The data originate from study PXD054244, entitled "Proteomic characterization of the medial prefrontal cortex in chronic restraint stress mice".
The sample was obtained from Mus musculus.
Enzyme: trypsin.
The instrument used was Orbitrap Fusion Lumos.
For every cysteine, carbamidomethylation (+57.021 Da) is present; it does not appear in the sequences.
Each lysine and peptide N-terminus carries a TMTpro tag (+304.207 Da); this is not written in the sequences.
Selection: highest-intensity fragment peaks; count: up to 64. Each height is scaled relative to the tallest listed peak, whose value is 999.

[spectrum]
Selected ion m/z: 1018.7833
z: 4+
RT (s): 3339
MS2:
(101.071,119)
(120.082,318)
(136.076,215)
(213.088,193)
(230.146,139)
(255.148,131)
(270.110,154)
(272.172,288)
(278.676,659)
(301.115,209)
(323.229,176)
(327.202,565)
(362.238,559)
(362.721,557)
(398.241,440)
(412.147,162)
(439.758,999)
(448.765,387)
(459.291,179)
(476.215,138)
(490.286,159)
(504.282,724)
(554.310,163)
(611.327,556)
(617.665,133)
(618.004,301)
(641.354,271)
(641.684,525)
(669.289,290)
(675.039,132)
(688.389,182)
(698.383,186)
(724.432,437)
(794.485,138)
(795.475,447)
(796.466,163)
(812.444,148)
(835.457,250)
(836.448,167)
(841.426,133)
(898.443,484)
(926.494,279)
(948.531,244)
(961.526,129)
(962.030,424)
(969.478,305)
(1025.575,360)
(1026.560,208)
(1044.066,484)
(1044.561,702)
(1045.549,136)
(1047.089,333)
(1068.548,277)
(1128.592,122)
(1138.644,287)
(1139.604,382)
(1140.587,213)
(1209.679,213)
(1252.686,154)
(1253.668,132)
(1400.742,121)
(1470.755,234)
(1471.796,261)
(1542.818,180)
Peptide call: GPPPAATELAQNGQYWPPLTHAAFIAVAGTEGPGQPR
How sure: secure
Alternatives: none found
Mods: only the fixed ones
Elemental formula: C179[13C]7H280N48[15N]2O53
Precursor mass error: +2.8 ppm
Bond coverage: 19 of 36
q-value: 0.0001
Order not fixed by the main ion series: T7-E8, Q11-W16, P17-A22, A23-F24, T30-E31, P33-Q35, P36-R37
Ions assigned:
y21²⁺+i: 1044.561
b1: 362.238
y6: 611.327
y9: 898.443
y21²⁺: 1044.066
b6: 795.475
b5: 724.432
y12: 1139.604
b8: 1025.575
immonium F: 120.082
y10: 969.478
y2: 272.172
b9: 1138.644
y11: 1068.548
y15: 1470.755
immonium Y: 136.076
y33³⁺: 1140.587
b10: 1209.679
b2: 459.291
y5: 554.310
y13: 1252.686
y8: 841.426
y2-NH3: 255.148
y22-NH3²⁺: 1128.592
immonium Q: 101.071